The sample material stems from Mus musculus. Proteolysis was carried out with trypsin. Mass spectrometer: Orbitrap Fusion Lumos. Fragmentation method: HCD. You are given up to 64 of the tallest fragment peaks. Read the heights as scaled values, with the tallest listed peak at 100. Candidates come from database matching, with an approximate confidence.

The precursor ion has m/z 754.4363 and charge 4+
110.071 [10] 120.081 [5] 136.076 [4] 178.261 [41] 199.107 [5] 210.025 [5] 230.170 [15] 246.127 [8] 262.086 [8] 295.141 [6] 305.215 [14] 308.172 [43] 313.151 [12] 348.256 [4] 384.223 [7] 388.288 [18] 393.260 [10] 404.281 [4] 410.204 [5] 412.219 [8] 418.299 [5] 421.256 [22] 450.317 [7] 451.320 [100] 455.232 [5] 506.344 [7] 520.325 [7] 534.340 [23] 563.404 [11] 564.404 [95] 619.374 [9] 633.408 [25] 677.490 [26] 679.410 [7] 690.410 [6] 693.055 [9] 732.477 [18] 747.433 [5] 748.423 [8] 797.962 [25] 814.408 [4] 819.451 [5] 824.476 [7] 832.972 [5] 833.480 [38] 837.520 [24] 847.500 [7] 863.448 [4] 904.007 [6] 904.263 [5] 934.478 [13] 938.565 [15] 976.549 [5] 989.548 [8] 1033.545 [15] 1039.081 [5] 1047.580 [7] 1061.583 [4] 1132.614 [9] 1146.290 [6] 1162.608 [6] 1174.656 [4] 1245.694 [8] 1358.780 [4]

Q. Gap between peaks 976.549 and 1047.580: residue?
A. The distance between the peaks is 71.031, which fits the residue mass of alanine (A), 71.037.

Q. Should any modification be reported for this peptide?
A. Yes, it is modified: a TMTpro tag on K12, carbamidomethylation on C19 and a TMTpro tag on K22.

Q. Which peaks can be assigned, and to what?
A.
| m/z | ion |
|---|---|
| 451.320 | y(1) |
| 564.404 | y(2) |
| 677.490 | y(3) |
| 837.520 | y(4) |
| 938.565 | y(5) |
| 308.172 | b(3) |
| 421.256 | b(4) |
| 534.340 | b(5) |
| 633.408 | b(6) |
| 732.477 | b(7) |
| 847.500 | b(8) |
| 976.549 | b(9) |
| 1047.580 | b(10) |
| 1162.608 | b(11) |
| 797.962 | b(12)++ |
| 833.480 | b(13)++ |
| 989.548 | b(16)++ |
| 1039.081 | b(17)++ |
| 693.055 | b(17)+++ |
| 824.476 | b(13)-H2O++ |
| 393.260 | a(4) |
| 506.344 | a(5) |
| 199.107 | int PT |
| 262.086 | int TC(cam) |
| 295.141 | int PTN-H2O |
| 313.151 | int PTN |
| 412.219 | int PTNV |
| 619.374 | int ADK(tmtpro) |
| 690.410 | int ADK(tmtpro)A |
| 110.071 | H immonium |
| 305.215 | whole tag |

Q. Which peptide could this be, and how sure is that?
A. LGHILVVDEADK(tmtpro)APTNVTC(cam)ILK(tmtpro), probability 99%

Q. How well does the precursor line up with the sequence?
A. Error +1.0 ppm vs. calculated m/z 754.4356.

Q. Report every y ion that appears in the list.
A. y1, y2, y3, y4 and y5.

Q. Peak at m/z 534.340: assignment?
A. The peak at m/z 534.340 is b(5): the first 5 residues (LGHIL), charge 1+.